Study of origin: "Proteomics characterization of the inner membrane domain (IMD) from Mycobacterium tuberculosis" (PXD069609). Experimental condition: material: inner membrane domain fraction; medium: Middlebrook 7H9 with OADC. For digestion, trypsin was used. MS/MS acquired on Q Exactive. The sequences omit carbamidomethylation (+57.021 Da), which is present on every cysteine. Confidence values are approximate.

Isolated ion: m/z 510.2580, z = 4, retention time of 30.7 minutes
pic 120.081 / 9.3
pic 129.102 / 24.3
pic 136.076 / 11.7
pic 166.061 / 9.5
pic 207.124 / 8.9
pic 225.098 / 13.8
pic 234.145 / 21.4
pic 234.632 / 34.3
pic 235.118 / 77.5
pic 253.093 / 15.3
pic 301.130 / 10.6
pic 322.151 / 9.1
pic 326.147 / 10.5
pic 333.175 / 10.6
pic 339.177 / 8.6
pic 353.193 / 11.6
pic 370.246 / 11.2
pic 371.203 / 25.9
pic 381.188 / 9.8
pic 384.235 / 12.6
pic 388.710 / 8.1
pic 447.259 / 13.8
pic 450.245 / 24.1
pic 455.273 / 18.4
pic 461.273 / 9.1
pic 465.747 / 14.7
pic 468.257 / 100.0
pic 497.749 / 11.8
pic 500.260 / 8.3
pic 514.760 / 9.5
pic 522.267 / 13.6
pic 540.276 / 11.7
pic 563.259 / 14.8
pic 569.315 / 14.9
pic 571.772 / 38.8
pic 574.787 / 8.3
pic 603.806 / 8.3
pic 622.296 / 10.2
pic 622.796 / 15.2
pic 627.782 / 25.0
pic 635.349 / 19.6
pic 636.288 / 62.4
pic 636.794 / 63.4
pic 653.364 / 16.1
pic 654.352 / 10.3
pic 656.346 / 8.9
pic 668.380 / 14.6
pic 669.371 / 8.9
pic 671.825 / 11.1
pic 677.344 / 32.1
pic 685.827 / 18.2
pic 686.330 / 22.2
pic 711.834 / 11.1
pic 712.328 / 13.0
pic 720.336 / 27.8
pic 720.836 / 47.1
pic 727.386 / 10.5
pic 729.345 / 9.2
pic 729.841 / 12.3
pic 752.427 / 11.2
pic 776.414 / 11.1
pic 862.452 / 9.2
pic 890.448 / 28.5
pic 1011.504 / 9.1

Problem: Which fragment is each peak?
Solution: 129.102 (y1-H2O), 136.076 (imm. Y), 207.124 (PH-CO internal), 225.098 (HS internal), 234.145 (y2), 234.632 (y4++), 235.118 (PH internal), 253.093 (HD internal), 301.130 (YH internal), 322.151 (PHS internal), 353.193 (y3-H2O), 371.203 (y3), 384.235 (b3), 450.245 (y4-H2O), 455.273 (b4), 468.257 (y4), 497.749 (y9-NH3++), 563.259 (b10-NH3++), 569.315 (b5), 571.772 (b10++), 574.787 (y10++), 627.782 (b11-NH3++), 636.288 (b11++), 636.794 (b11++ isotope), 656.346 (b6), 668.380 (y6), 685.827 (b12++), 686.330 (b12++ isotope), 720.336 (b13-H2O++), 720.836 (b13-NH3++), 727.386 (b7), 729.345 (b13++), 729.841 (b13++ isotope), 862.452 (a8), 890.448 (b8), 1011.504 (y9)

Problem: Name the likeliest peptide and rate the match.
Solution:
1) LRNANSAYHDEVSLPHSK	0.99

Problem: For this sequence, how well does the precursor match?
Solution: Against the calculated m/z of 510.2580, the error is 0.0 ppm.

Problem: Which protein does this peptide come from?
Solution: Small ribosomal subunit protein uS8 (rpsH, P9WH27), residues 14 to 31.

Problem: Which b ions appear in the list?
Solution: b3, b4, b5, b6, b7, b8, b10, b11, b12 and b13.

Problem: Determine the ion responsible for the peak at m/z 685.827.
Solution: It is b12++ at m/z 685.827: the first 12 residues (LRNANSAYHDEV), charge 2+.